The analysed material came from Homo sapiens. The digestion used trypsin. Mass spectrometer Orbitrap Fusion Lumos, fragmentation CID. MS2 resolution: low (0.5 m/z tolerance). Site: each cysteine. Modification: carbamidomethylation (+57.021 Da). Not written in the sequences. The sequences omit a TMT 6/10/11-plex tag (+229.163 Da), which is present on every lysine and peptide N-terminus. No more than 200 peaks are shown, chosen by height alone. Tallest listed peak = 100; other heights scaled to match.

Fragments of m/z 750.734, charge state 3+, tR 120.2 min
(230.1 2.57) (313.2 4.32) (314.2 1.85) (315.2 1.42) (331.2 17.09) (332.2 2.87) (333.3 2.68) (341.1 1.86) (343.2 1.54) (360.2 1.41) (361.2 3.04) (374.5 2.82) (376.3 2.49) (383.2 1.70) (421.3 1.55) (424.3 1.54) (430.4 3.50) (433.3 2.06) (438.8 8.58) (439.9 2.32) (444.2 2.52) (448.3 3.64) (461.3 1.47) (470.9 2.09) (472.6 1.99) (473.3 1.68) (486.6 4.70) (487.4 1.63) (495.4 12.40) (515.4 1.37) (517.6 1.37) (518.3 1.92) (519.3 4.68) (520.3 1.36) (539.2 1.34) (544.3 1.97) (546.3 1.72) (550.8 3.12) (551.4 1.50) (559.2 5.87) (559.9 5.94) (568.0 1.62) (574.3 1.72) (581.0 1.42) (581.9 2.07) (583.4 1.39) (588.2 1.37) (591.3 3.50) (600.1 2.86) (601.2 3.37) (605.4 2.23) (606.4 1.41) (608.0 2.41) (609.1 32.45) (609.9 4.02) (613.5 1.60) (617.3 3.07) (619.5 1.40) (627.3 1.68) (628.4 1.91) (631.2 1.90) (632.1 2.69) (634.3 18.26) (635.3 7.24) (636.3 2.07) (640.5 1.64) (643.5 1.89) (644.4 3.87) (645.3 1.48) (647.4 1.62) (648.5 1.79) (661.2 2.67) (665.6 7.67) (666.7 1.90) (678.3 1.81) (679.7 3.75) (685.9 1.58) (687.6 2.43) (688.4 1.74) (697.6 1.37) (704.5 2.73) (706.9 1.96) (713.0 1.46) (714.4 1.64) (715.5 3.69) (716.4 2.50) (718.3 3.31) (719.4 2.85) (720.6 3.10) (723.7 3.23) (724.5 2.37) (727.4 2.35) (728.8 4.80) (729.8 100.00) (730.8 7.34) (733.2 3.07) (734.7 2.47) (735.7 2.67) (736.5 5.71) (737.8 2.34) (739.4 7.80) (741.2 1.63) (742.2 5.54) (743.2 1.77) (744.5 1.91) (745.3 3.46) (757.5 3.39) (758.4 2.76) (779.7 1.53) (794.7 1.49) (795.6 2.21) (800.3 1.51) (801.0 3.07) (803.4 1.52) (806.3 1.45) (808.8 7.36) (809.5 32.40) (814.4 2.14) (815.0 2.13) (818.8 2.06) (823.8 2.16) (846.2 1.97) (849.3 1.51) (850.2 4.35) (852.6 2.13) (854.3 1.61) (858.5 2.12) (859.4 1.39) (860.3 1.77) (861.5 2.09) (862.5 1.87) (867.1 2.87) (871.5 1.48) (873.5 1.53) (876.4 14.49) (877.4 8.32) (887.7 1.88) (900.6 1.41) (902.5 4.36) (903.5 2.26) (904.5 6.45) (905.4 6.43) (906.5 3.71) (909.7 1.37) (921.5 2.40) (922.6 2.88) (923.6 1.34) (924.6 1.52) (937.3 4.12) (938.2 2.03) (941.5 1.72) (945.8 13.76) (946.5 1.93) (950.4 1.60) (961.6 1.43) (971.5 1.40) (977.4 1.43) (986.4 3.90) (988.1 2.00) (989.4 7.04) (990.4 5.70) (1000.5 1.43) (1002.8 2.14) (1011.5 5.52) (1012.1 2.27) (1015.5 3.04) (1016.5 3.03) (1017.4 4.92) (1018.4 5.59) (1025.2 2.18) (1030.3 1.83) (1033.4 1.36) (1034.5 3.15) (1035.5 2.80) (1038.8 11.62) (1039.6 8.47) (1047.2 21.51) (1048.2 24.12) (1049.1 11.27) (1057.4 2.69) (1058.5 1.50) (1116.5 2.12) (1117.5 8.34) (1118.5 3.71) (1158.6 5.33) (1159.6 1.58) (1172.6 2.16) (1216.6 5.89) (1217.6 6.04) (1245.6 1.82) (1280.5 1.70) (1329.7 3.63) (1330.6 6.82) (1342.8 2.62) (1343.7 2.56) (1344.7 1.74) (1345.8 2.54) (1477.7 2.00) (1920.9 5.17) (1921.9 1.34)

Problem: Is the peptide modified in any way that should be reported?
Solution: No modifications to list.

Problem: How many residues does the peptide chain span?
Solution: It has 17 residues.

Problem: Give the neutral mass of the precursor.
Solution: 2249.180 Da, obtained as 3 × (m/z − 1.00728).

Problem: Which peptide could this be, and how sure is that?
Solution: MSADNQLQVIFITNDRR [high]

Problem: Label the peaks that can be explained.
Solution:
- 313.2: y2-H2O
- 331.2: y2
- 361.2: b1
- 438.8: b6 2+
- 448.3: b2
- 495.4: b7 2+
- 519.3: b3
- 520.3: b3 isotope
- 609.1: b9 2+
- 634.3: b4
- 635.3: b4 isotope
- 729.8: b11-H2O 2+
- 876.4: b6
- 877.4: b6 isotope
- 904.5: y7-NH3
- 921.5: y7
- 945.8: y16 2+
- 989.4: b7
- 1034.5: y8
- 1038.8: b16 2+
- 1117.5: b8
- 1118.5: b8 isotope
- 1216.6: b9
- 1329.7: b10

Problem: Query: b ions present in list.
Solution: b1, b2, b3, b4, b6, b7, b8, b9, b10 and b16.